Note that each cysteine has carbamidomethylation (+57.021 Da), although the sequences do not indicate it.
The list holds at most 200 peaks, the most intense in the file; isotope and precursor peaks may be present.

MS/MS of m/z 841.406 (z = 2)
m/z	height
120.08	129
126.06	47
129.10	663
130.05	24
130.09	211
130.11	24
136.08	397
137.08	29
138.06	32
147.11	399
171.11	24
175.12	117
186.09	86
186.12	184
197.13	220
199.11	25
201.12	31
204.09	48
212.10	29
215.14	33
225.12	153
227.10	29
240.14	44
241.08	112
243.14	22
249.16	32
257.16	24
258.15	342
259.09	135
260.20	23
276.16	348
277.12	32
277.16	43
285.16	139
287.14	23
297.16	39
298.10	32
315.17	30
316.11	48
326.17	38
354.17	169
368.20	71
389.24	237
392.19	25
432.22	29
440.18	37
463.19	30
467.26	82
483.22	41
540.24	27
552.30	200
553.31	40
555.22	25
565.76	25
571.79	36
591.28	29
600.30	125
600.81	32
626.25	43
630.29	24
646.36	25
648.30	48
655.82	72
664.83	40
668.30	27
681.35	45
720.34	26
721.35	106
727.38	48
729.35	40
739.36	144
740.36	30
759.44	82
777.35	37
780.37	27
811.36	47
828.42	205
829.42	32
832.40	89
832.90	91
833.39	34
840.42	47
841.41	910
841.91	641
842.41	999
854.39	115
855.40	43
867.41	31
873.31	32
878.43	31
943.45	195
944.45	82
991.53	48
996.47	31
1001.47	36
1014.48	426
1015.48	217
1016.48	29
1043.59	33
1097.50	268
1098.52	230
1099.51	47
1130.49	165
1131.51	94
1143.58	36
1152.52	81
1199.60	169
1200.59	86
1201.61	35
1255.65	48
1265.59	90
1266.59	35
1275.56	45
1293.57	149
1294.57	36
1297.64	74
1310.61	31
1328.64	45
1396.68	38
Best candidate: (-17.03)-QIEEGKADFEYLEK [99%]
Modifications: cyclisation to pyroglutamate on the N-terminus
Formula: C76H112N16O27
Cleavages seen: 12 of 13
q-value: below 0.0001
Labelled peaks:
- 147.11: y1+
- 276.16: y2+
- 389.24: y3+
- 552.30: y4+
- 681.35: y5+
- 828.42: y6+
- 943.45: y7+
- 1014.48: y8+
- 571.79: y9++
- 1199.60: y10+
- 600.30: y10++
- 1328.64: y11+
- 664.83: y11++
- 729.35: y12++
- 225.12: b2+
- 354.17: b3+
- 483.22: b4+
- 540.24: b5+
- 739.36: b7+
- 854.39: b8+
- 1001.47: b9+
- 1130.49: b10+
- 565.76: b10++
- 1293.57: b11+
- 129.10: y1-H2O+
- 130.09: y1-NH3+
- 258.15: y2-H2O+
- 996.47: y8-H2O+
- 655.82: y11-H2O++
- 720.34: y12-H2O++
- 721.35: b7-H2O+
- 1275.56: b11-H2O+
- 197.13: a2+
- 326.17: a3+
- 832.40: prec-H2O++
- 841.41: prec++
- 186.12: internal GK
- 215.14: internal IE-CO
- 241.08: internal EE-H2O
- 243.14: internal IE
- 249.16: internal YL-CO
- 257.16: internal GKA
- 259.09: internal EE
- 277.12: internal FE
- 277.16: internal YL
- 297.16: internal EGK-H2O
- 298.10: internal EEG-H2O
- 315.17: internal EGK
- 316.11: internal EEG
- 440.18: internal FEY
- 463.19: internal ADFE
- 120.08: immonium F
- 136.08: immonium Y
- 130.11: y1-H2O+ isotope
- 137.08: immonium Y isotope
- 553.31: y4+ isotope
- 600.81: y10++ isotope
- 829.42: y6+ isotope
- 832.90: prec-H2O++ isotope
- 841.91: prec++ isotope
- 842.41: prec++ 2nd isotope
- 855.40: b8+ isotope
- 944.45: y7+ isotope
- 1015.48: y8+ isotope
- 1016.48: y8+ 2nd isotope
- 1294.57: b11+ isotope

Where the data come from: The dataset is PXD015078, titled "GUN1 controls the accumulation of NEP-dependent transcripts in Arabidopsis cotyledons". Biological source: Arabidopsis thaliana. Experimental condition: strain: Col-0; genotype: wild type; material: seedlings (cotyledons); treatment: lincomycin; time: 6 days after sowing; extract: soluble protein fraction. The enzyme used for digestion was trypsin. Mass spectrometer used: Q Exactive.